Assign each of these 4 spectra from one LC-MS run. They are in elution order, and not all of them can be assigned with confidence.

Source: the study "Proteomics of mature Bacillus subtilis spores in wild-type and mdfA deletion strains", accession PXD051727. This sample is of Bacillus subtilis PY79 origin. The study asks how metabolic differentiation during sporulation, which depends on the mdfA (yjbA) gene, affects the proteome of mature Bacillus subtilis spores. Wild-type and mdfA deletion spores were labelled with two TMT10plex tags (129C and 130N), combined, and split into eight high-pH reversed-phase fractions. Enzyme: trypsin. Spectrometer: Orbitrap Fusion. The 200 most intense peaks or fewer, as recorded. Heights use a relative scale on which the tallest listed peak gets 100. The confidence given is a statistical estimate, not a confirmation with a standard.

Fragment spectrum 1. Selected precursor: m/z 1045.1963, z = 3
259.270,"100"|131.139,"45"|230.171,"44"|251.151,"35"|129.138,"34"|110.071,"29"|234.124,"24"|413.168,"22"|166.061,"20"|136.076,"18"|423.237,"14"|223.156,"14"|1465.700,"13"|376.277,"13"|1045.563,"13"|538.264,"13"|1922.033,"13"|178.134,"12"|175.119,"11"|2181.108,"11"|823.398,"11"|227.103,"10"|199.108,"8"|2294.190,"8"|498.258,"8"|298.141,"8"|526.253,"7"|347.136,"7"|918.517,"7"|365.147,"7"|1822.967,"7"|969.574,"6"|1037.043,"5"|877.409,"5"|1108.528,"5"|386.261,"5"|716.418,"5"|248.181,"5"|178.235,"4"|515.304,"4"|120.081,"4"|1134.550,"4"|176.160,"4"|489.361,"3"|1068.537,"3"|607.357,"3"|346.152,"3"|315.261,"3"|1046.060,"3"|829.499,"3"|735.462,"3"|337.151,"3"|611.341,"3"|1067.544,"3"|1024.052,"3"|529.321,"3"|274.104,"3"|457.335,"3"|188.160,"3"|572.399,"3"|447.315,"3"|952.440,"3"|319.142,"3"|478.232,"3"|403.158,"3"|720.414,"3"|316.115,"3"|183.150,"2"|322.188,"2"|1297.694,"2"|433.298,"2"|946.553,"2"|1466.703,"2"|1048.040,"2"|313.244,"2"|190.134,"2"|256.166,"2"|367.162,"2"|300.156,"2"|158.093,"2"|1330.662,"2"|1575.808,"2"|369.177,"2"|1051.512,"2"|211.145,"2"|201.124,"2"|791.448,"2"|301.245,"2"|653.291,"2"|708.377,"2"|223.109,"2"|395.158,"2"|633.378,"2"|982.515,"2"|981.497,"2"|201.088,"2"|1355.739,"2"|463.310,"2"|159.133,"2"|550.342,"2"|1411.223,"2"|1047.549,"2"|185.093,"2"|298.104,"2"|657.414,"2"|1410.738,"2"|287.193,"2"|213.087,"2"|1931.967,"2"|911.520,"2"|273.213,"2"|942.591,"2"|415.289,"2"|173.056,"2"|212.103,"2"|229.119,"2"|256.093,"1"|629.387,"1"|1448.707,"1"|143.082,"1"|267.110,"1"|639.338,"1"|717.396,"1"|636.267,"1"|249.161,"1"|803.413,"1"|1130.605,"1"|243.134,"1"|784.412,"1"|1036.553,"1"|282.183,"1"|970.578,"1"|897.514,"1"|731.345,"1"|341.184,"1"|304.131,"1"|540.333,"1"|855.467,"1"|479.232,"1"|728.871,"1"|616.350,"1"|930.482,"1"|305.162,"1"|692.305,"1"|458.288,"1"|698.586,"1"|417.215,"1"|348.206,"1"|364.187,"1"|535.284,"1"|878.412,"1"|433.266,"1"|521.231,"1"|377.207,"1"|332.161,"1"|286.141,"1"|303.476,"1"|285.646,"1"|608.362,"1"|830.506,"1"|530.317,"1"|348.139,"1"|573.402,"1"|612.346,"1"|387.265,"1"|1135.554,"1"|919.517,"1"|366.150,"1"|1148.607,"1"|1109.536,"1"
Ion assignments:
175.119: y(1) +R
322.188: y(2) +F
423.237: y(3) +T
538.264: y(4) +D
653.291: y(5) +D
823.398: y(7) +GL
952.440: y(8) +E
1051.512: y(9) +V
526.253: y(9)++
251.151: b(2) +LH
348.206: b(3) +P
332.161: b(6)++ +EAD
158.093: y(1)-NH3
305.162: y(2)-NH3
636.267: y(5)-NH3
1134.550: y(10)-CH4SO
1465.700: y(13)-CH4SO
1822.967: y(14)-CH4SO
1922.033: y(15)-CH4SO
2181.108: y(18)-CH4SO
2294.190: y(19)-CH4SO
223.156: a(2)
286.141: int VEG
298.104: int EAD-H2O
298.141: int PEA
300.156: int ADL
316.115: int EAD
413.168: int PEAD
629.387: int GDVK(+229.16)
639.338: int PEADLI
110.071: immonium H
120.081: immonium F
230.171: whole tag
129.138: tag reporter
131.139: tag reporter
1135.554: y(10)-CH4SO isotope
1466.703: y(13)-CH4SO isotope
Call: LHPEADLISGDVK(+229.16)PFSM(+15.99)VEGLDDTFR - very likely
Modified residues: a TMT 6/10/11-plex tag on K13 and oxidation on M17
Calculated monoisotopic mass: 3132.5641 Da
Error: +1.0 ppm
From protein: D-aminopeptidase (dppA, P26902)
Organism: Bacillus subtilis
Neutral mass: 3132.567 Da

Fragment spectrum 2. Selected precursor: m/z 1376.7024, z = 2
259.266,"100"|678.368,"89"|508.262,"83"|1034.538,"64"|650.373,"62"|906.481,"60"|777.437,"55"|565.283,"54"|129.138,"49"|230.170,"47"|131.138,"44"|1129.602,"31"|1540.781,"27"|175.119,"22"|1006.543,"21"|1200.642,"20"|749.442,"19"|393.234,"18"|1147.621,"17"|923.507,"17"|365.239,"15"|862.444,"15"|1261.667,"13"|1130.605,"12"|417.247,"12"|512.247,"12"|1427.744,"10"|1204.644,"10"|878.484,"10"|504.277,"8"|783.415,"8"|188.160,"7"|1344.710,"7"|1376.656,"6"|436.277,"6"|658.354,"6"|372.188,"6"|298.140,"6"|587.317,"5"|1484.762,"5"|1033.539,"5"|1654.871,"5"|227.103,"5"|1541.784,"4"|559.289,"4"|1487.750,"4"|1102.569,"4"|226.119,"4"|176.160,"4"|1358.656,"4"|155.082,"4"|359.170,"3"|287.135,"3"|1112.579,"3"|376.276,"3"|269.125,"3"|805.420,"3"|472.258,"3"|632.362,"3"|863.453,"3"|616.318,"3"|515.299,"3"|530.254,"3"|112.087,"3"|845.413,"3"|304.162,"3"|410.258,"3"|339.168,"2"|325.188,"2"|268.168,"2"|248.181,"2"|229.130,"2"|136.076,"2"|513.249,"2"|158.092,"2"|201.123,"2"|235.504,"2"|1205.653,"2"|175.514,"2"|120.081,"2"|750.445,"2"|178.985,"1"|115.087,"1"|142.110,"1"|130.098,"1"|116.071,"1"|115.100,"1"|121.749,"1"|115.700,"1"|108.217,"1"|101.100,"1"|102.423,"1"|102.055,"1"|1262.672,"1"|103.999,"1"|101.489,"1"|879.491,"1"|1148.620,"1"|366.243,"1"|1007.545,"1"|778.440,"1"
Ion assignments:
175.119: y(1) +R
304.162: y(2) +E
417.247: y(3) +I
504.277: y(4) +S
393.234: b(1) +(+229.16)-Y
508.262: b(2) +D
565.283: b(3) +G
678.368: b(4) +L
777.437: b(5) +V
906.481: b(6) +E
1034.538: b(7) +Q
1147.621: b(8) +I
1204.644: b(9) +G
1261.667: b(10) +G
1487.750: b(12) +PE
158.092: y(1)-NH3
287.135: y(2)-NH3
587.317: y(5)-CH4SO
658.354: y(6)-CH4SO
805.420: y(7)-CH4SO
862.444: y(8)-CH4SO
1200.642: y(12)-CH4SO
1129.602: b(8)-H2O
1540.781: b(13)-H2O
365.239: a(1)
650.373: a(4)
749.442: a(5)
878.484: a(6)
1006.543: a(7)
155.082: int GP
201.123: int SI
226.119: int APG
227.103: int PE
268.168: int PGI
298.140: int PEA
325.188: int IGGP
472.258: int PGIGF
102.055: immonium E
112.087: immonium R-NH3
120.081: immonium F
136.076: immonium Y
230.170: whole tag
129.138: tag reporter
131.138: tag reporter
366.243: a(1) isotope
750.445: a(5) isotope
778.440: b(5) isotope
863.453: y(8)-CH4SO isotope
879.491: a(6) isotope
1007.545: a(7) isotope
1130.605: b(8)-H2O isotope
1148.620: b(8) isotope
1205.653: b(9) isotope
1262.672: b(10) isotope
1541.784: b(13)-H2O isotope
Call: (+229.16)-YDGLVEQIGGPEAPGIGFAM(+15.99)SIER isolated at M+1 - very likely
Modified residues: a TMT 6/10/11-plex tag on the N-terminus and oxidation on M20
Calculated monoisotopic mass: 2750.3788 Da
From protein: Histidine--tRNA ligase (hisS, O32039)
Organism: Bacillus subtilis
Neutral mass: 2751.390 Da (M+1 peak)

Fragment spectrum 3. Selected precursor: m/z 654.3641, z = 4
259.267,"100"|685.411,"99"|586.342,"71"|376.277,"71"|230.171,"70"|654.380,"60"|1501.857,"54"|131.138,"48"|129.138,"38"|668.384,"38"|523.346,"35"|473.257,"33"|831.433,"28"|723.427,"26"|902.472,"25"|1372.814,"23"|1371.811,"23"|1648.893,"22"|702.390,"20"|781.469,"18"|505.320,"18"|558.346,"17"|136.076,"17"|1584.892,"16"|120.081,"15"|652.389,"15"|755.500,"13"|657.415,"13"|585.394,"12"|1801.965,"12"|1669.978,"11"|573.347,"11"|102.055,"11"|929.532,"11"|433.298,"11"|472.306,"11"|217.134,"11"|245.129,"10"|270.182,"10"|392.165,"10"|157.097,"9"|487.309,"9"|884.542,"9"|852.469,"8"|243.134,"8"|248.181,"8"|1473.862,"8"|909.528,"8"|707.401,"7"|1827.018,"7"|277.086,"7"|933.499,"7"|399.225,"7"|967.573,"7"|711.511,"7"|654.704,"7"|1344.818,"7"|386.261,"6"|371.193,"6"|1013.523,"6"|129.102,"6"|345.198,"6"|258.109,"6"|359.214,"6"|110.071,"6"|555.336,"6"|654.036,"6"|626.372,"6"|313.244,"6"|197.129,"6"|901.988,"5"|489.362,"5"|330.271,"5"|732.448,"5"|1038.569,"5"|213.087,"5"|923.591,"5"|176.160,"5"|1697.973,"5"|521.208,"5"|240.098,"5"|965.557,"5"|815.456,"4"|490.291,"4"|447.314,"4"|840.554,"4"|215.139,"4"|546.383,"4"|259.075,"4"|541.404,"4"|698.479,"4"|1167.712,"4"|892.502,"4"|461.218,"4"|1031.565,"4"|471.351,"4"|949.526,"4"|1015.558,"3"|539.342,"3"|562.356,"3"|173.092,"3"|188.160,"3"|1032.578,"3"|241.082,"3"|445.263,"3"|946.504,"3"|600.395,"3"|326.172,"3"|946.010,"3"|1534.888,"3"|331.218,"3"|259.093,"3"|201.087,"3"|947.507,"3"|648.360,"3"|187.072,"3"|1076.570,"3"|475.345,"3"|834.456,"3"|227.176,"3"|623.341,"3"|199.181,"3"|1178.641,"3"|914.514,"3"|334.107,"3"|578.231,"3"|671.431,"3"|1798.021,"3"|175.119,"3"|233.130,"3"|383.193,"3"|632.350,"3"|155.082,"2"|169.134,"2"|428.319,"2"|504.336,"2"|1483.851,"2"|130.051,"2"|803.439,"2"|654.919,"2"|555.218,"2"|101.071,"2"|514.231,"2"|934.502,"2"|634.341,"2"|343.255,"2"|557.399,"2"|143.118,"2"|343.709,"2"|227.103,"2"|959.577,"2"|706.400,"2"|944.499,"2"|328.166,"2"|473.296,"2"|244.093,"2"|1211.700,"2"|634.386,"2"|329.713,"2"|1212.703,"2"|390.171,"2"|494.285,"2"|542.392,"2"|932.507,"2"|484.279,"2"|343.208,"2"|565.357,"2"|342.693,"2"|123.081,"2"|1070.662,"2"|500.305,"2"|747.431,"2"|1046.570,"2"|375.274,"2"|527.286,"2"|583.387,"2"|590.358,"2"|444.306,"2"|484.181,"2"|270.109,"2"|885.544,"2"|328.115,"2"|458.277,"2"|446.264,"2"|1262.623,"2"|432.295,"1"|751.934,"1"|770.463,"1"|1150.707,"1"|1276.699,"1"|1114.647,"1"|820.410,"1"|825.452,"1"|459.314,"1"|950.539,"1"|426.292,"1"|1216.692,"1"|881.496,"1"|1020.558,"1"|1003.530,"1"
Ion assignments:
376.277: y(1) +K(+229.16)
523.346: y(2) +F
652.389: y(3) +E
723.427: y(4) +A
852.469: y(5) +E
965.557: y(6) +L
359.214: b(1) +(+229.16)-E
573.347: b(3) +LT
702.390: b(4) +E
831.433: b(5) +E
902.472: b(6) +A
1015.558: b(7) +L
1372.814: b(8) +K(+229.16)
1501.857: b(9) +E
1648.893: b(10) +M(+15.99)
881.496: b(11)++ +L
946.010: b(12)++ +E
706.400: y(4)-NH3
834.456: y(5)-H2O
1534.888: y(9)-CH4SO
555.336: b(3)-H2O
1483.851: b(9)-H2O
1584.892: b(10)-CH4SO
1697.973: b(11)-CH4SO
1827.018: b(12)-CH4SO
331.218: a(1)
444.306: a(2)
803.439: a(5)
1344.818: a(8)
1473.862: a(9)
390.171: int EM(+15.99)L
542.392: int ALK(+229.16)
600.395: int LK(+229.16)E
671.431: int EALK(+229.16)
747.431: int LK(+229.16)EM(+15.99)
102.055: immonium E
120.081: immonium F
230.171: whole tag
129.138: tag reporter
131.138: tag reporter
707.401: y(4)-NH3 isotope
946.504: b(12)++ isotope
Call: (+229.16)-ELTEEALK(+229.16)EM(+15.99)LEAEFK(+229.16) isolated at M+1 - near certain
Modified residues: a TMT 6/10/11-plex tag on the N-terminus, a TMT 6/10/11-plex tag on K8, oxidation on M10 and a TMT 6/10/11-plex tag on K16
Calculated monoisotopic mass: 2612.4228 Da
From protein: Cyclic di-AMP synthase CdaA (cdaA, Q45589)
Organism: Bacillus subtilis
Neutral mass: 2613.427 Da (M+1 peak)

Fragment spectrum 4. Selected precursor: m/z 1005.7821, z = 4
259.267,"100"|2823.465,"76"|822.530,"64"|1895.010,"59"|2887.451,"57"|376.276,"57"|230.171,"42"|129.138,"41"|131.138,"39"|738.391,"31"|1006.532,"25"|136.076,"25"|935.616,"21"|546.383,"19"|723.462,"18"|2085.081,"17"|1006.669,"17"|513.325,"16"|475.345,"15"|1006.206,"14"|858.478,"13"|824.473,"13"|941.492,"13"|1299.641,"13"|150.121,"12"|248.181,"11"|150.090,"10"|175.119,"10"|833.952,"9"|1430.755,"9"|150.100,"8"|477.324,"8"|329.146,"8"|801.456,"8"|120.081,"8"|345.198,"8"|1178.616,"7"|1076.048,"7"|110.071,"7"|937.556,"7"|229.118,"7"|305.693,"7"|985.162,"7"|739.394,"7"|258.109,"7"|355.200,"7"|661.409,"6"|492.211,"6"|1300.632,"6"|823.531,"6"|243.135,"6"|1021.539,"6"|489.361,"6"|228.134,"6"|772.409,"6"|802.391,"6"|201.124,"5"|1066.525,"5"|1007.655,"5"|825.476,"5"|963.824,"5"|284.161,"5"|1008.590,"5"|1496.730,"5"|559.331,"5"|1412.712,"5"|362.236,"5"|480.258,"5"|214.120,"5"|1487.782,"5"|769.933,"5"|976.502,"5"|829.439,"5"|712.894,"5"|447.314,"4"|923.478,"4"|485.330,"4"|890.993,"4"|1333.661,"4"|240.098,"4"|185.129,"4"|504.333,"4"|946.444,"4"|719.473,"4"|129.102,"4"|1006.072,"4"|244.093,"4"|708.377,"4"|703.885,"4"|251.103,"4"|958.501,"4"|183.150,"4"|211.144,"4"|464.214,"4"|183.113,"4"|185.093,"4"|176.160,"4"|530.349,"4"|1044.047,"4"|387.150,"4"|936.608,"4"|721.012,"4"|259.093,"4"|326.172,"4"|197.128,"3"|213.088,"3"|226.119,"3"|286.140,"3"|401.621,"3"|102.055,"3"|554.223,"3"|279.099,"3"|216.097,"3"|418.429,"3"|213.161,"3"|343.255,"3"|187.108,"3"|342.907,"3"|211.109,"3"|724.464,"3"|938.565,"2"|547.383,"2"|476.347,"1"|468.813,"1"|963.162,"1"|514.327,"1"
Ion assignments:
376.276: y(1) +K(+229.16)
475.345: y(2) +V
546.383: y(3) +A
661.409: y(4) +D
824.473: y(5) +Y
937.556: y(6) +I
1008.590: y(7) +A
513.325: b(3) +(+229.16)-SPV
723.462: b(5) +PI
822.530: b(6) +V
935.616: b(7) +L
485.330: a(3)
284.161: int PSV
286.140: int TPS
329.146: int EQA
355.200: int PSVA
387.150: int EEQ
492.211: int YEQA
102.055: immonium E
136.076: immonium Y
230.171: whole tag
129.138: tag reporter
131.138: tag reporter
476.347: y(2) isotope
514.327: b(3) isotope
547.383: y(3) isotope
724.464: b(5) isotope
823.531: b(6) isotope
825.476: y(5) isotope
938.565: y(6) isotope
Call: (+229.16)-SPVPIVLAASVEEQEETPSVAIDYEQAIYDAVK(+229.16) isolated at M+1 - toss-up / (+229.16)-SPVPIVLAASVEEQEETPSVAIDYEQ(+0.98)AIYDAVK(+229.16) - long shot / (+229.16)-SPVPIVLAASVEEQ(+0.98)EETPSVAIDYEQAIYDAVK(+229.16) - long shot
Either deamidation, or the instrument picked a heavier isotope.
From protein: Catabolite control protein A (ccpA, P25144)
Organism: Bacillus subtilis
Neutral mass: 4019.099 Da (M+1 peak)